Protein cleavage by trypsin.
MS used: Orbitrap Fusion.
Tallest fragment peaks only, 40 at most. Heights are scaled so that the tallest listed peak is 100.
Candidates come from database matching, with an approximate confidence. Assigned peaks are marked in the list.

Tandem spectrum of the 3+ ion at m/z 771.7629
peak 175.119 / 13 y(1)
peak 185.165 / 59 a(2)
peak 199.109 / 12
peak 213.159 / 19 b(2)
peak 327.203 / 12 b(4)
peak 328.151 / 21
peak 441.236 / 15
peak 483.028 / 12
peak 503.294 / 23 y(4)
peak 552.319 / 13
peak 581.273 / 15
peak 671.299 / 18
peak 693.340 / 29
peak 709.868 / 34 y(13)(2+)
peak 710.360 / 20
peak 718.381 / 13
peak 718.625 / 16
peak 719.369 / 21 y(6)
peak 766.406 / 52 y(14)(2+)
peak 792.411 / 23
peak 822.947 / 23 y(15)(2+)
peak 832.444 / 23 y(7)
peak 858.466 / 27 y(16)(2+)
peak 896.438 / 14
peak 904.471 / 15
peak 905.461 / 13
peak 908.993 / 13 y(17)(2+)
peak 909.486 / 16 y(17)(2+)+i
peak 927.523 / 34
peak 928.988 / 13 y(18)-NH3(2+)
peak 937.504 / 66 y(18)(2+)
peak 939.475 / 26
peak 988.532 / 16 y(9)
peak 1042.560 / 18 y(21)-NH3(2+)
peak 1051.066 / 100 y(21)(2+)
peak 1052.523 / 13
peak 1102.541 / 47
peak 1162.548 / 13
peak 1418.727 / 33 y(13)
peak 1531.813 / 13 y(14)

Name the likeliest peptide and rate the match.
VLGGLGTAIISTNQGVITDKEAR, 0.99

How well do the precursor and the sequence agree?
From the calculated m/z, 771.7639, an error of -1.3 ppm follows.

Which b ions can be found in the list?
b2 and b4.

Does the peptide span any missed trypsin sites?
The peptide has 1, after K20.